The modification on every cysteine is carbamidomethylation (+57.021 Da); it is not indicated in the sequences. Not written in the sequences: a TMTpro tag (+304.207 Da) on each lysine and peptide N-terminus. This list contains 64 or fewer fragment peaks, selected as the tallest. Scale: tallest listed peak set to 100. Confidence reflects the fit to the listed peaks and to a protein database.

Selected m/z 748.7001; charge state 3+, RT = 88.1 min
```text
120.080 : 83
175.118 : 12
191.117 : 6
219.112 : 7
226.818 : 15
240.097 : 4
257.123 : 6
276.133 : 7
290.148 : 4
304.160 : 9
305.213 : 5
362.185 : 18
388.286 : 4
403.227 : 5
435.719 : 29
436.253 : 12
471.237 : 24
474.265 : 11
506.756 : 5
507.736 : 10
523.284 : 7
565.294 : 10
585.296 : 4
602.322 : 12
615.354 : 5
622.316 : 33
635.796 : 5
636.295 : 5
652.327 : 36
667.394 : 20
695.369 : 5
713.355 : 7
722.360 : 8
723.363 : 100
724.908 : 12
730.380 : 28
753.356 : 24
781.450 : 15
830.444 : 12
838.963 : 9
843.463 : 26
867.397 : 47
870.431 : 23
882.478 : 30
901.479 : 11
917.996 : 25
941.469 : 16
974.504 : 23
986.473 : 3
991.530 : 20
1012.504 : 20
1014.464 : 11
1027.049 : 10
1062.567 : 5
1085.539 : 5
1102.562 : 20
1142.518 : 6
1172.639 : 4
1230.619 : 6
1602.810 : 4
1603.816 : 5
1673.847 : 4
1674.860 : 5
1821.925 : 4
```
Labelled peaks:
- 120.080: imm. F
- 175.118: y1
- 257.123: int QQ
- 276.133: int FQ
- 304.160: y2
- 305.213: cleaved tag
- 403.227: y3
- 436.253: b1
- 474.265: y4
- 565.294: b2
- 585.296: y5-NH3
- 602.322: y5
- 622.316: b3
- 713.355: y6-NH3
- 730.380: y6
- 753.356: b4
- 843.463: y7
- 867.397: b5
- 974.504: y8
- 986.473: a6
- 1014.464: b6
- 1085.539: y9-NH3
- 1102.562: y9
- 1142.518: b7
- 1230.619: y10
Likeliest peptide: MEGMNFQQMIQQAVER
Reliability: 99%
Precursor mass error: -1.6 ppm; Backbone bonds with an ion: 15 of 15; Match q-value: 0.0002; Measured neutral mass: 2243.078 Da; Order not fixed by the main ion series: none
Probable co-eluting peptide: SMEAFAAFASDLDKASQQQLAR, charge 4, m/z 749.15; its peaks: b2 523.284, y5 615.354, b3 652.327, b4 723.363, y7 830.444, b5 870.431, y8 901.479, b6 941.469, b7 1012.504

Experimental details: enzyme=trypsin. Which instrument? Orbitrap Fusion Lumos.